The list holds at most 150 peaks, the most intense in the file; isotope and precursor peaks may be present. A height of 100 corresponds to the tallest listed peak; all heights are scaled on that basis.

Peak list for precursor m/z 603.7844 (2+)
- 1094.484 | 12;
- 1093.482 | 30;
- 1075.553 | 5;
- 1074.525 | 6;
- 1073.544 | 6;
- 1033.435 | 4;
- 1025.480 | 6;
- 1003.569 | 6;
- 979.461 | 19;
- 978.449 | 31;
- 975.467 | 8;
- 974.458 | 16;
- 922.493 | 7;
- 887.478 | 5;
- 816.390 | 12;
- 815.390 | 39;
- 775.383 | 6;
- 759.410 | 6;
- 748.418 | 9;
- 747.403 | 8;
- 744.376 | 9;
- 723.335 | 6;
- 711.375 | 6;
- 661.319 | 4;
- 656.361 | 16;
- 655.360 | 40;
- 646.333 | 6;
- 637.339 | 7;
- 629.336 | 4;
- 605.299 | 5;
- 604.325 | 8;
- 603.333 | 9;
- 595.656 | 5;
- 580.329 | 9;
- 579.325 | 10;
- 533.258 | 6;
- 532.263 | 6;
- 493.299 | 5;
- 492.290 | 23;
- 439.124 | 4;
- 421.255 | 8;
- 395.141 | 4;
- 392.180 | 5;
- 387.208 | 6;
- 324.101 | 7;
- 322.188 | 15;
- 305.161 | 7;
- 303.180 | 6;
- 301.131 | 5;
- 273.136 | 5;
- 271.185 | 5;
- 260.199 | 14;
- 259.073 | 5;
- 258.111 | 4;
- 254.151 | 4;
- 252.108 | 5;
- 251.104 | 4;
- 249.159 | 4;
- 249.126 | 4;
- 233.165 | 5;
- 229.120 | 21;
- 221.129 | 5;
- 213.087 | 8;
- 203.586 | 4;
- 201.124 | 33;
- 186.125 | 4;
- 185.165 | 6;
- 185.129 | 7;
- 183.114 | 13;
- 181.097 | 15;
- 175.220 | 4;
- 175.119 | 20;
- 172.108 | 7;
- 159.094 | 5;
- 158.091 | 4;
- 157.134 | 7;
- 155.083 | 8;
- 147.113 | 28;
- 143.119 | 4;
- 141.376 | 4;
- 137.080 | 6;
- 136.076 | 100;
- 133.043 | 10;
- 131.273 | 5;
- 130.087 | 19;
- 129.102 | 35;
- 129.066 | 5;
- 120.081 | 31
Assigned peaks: 175.119 [y1 +R]; 322.188 [y2 +F]; 421.255 [y3 +V]; 492.290 [y4 +A]; 655.360 [y5 +Y]; 815.390 [y6 +C(cam)]; 978.449 [y7 +Y]; 1093.482 [y8 +D]; 229.120 [b2 +LD]; 392.180 [b3 +Y]; 158.091 [y1-NH3]; 305.161 [y2-NH3]; 201.124 [a2]; 324.101 [int YC(cam)]; 395.141 [int C(cam)YA]; 120.081 [immonium F]; 133.043 [immonium C(cam)]; 136.076 [immonium Y]; 137.080 [immonium Y iso1]; 656.361 [y5 iso1]; 816.390 [y6 iso1]; 979.461 [y7 iso1]; 1094.484 [y8 iso1]
Peptide call: LDYC(cam)YAVFR
Confidence: almost certain
Other possibilities: nothing close
Modifications: carbamidomethylation on C4 | Monoisotopic mass: 1205.5539 Da | Backbone bonds with an ion: 8 of 8

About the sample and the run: Digestion: trypsin. Which instrument? Q Exactive HF.